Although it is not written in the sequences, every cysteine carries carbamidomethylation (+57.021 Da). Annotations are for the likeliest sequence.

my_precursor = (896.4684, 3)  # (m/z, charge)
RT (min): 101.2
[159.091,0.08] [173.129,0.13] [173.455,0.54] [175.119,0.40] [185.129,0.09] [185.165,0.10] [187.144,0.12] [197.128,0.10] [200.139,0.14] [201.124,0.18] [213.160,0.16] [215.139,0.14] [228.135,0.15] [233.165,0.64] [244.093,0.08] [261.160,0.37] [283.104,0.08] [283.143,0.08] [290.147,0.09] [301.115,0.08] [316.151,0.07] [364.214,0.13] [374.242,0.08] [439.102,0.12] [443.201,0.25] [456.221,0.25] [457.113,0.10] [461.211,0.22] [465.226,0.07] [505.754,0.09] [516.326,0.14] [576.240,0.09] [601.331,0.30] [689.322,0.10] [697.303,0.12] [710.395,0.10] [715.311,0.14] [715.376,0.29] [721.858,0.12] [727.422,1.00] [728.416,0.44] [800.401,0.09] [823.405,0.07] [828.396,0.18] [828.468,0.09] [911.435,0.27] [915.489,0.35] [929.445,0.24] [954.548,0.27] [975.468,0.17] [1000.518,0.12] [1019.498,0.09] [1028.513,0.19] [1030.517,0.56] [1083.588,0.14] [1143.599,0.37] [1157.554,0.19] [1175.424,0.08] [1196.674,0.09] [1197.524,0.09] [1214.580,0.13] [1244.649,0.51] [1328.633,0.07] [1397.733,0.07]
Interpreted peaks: 727.422: y6, 233.165: a2, 175.119: y1, 261.160: b2, 954.548: y8, 1083.588: y9, 516.326: y4, 364.214: y6^2+, 710.395: y6-NH3, 1196.674: y10, 374.242: b3, 159.091: immonium W
Match: FLLNCVWTKEEALENIPNNVKR (confidence 90%)
Calculated mass: 2686.3901 Da | Precursor error: -2.5 ppm | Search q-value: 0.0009 | Organism: Fusobacterium nucleatum

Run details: The sample derives from Fusobacterium nucleatum subsp. nucleatum ATCC 23726. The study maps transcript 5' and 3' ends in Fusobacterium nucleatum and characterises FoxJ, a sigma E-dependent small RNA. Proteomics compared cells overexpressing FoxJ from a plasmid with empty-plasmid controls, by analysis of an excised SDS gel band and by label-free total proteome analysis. Conditions of this sample: strain: ATCC 23726; material: cells; genome: NZ_CP028109.1. The digest was prepared with trypsin. Setup: Orbitrap Fusion, HCD.